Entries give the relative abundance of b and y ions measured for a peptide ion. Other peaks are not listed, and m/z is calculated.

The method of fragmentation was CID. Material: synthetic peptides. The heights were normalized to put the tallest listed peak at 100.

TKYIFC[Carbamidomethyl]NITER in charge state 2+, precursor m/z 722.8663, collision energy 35
230.15 15 b2
304.16 4 y2
327.19 3 b5^2
393.21 23 b3
405.21 13 y3
407.20 2 b6^2
464.22 1 b7^2
470.22 1 y7^2
506.30 31 b4
518.29 4 y4
526.76 1 y8^2
608.29 6 y9^2
632.34 13 y5
653.37 15 b5
672.34 6 y10^2
792.37 41 y6
813.40 6 b6
927.44 2 b7
939.44 99 y7
1040.52 6 b8
1052.52 74 y8
1141.57 4 b9
1215.58 100 y9
1270.61 4 b10

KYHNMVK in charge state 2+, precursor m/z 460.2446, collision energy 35
147.11 21 y1
246.14 14 y4^2
246.18 14 y2
272.14 17 b4^2
292.17 22 b2
337.66 15 b5^2
377.22 11 y3
387.19 31 b6^2
396.20 31 y6^2
429.22 24 b3
491.26 20 y4
543.27 4 b4
628.32 51 y5
674.31 21 b5
773.38 57 b6
791.39 100 y6

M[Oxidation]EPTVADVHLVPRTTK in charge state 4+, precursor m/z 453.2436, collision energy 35
147.11 1 y1
169.11 1 y4^3
175.11 1 y3^2
201.46 1 y5^3
234.48 1 y6^3
248.16 1 y2
253.16 2 y4^2
272.18 1 y7^3
277.09 6 b2
301.68 1 y5^2
317.86 3 y8^3
349.21 1 y3
350.89 34 y9^3
351.22 34 y6^2
389.23 2 y10^3
407.76 2 y7^2
412.91 3 y11^3
445.93 1 y12^3
475.19 1 b4
476.29 2 y8^2
479.61 2 y13^3
487.92 1 b13^3
498.73 1 b9^2
505.31 1 y4
511.96 100 y14^3
521.60 1 b14^3
525.82 6 y9^2
554.98 1 y15^3
555.27 1 b10^2
555.29 1 b15^3
574.25 2 b5
583.34 3 y10^2
602.36 3 y5
618.86 6 y11^2
645.29 1 b6
653.33 1 b12^2
668.39 6 y12^2
701.43 1 y6
718.91 2 y13^2
731.38 1 b13^2
760.32 3 b7
767.44 1 y14^2
814.51 1 y7
831.96 1 y15^2
832.43 1 b15^2
859.39 1 b8
951.57 1 y8
996.45 1 b9

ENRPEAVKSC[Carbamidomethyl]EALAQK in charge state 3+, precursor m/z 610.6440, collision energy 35
230.15 2 y4^2
244.09 4 b2
249.13 1 b4^2
275.17 6 y2
330.19 3 y6^2
346.21 10 y3
349.17 3 b6^2
398.70 4 b7^2
400.19 11 b3
410.21 7 y7^2
453.72 12 y8^2
459.29 10 y4
462.75 6 b8^2
497.25 32 b4
506.26 17 b9^2
517.77 24 y9^2
530.33 22 y5
567.30 100 y10^2
586.28 16 b10^2
626.29 9 b5
659.37 19 y6
667.34 10 y12^2
686.32 14 b12^2
697.33 15 b6
715.87 18 y13^2
778.38 41 b14^2
793.92 22 y14^2
796.39 59 b7
819.40 18 y7
842.41 31 b15^2
850.94 6 y15^2
906.43 42 y8
924.49 20 b8
1011.52 3 b9
1034.53 6 y9
1133.60 1 y10
1300.59 1 b11
1371.63 1 b12
1430.73 1 y13

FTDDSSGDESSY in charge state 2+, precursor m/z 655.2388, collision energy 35
182.08 1 y1
249.12 11 b2
269.11 40 y2
356.15 36 y3
364.15 7 b3
479.18 52 b4
485.19 47 y4
566.21 87 b5
600.21 36 y5
710.26 22 b7
744.27 90 y7
825.29 45 b8
831.30 32 y8
946.33 19 y9
954.33 67 b9
1041.36 47 b10
1128.40 100 b11
1162.40 1 y11

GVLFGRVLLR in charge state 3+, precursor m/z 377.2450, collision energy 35
157.10 7 b2
175.12 1 y1
201.15 1 y3^2
270.18 3 b3
288.20 1 y2
315.69 1 b6^2
328.73 1 y5^2
357.24 4 y6^2
365.22 1 b7^2
401.29 1 y3
417.25 1 b4
421.77 1 b8^2
430.78 24 y7^2
474.27 1 b5
478.31 1 b9^2
487.32 100 y8^2
500.36 1 y4
536.85 1 y9^2
630.37 1 b6
656.46 1 y5
729.44 1 b7

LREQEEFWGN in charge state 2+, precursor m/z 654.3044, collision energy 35
190.08 5 y2
270.19 6 b2
328.67 1 b5^2
376.16 44 y3
393.19 1 b6^2
399.24 2 b3
466.73 2 b7^2
523.23 33 y4
527.29 12 b4
559.77 58 b8^2
588.28 69 b9^2
597.76 2 y9^2
656.34 1 b5
781.32 7 y6
785.38 50 b6
909.37 2 y7
932.45 100 b7
1038.42 8 y8
1118.53 82 b8
1175.55 23 b9
1194.52 1 y9

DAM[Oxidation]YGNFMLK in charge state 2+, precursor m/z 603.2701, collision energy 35
187.07 1 b2
260.20 6 y2
334.11 24 b3
355.19 1 y6^2
391.24 8 y3
497.17 15 b4
510.24 100 y8^2
538.31 11 y4
545.76 18 y9^2
554.19 7 b5
652.35 10 y5
668.23 5 b6
709.37 65 y6
815.30 5 b7
872.43 95 y7
946.34 7 b8
1019.47 7 y8
1059.43 13 b9
1090.51 1 y9

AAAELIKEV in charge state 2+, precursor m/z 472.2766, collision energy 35
143.08 6 b2
214.12 12 b3
244.66 1 y4^2
247.13 17 y2
301.20 1 y5^2
343.16 19 b4
349.22 1 b7^2
365.72 3 y6^2
375.22 86 y3
401.24 35 y7^2
413.74 100 b8^2
436.76 16 y8^2
456.25 53 b5
488.31 67 y4
569.33 86 b6
601.39 48 y5
697.42 47 b7
730.43 23 y6
801.47 24 y7
826.47 44 b8
872.51 1 y8

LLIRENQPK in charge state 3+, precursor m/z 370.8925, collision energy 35
147.11 1 y1
227.18 27 b2
243.64 1 y4^2
244.17 1 y2
248.68 1 b4^2
340.26 1 b3
370.23 1 b6^2
372.22 1 y3
386.21 7 y6^2
434.26 3 b7^2
482.78 1 b8^2
486.27 1 y4
496.36 1 b4
499.29 100 y8^2
615.31 1 y5
625.40 1 b5
739.45 1 b6
771.41 1 y6
867.50 1 b7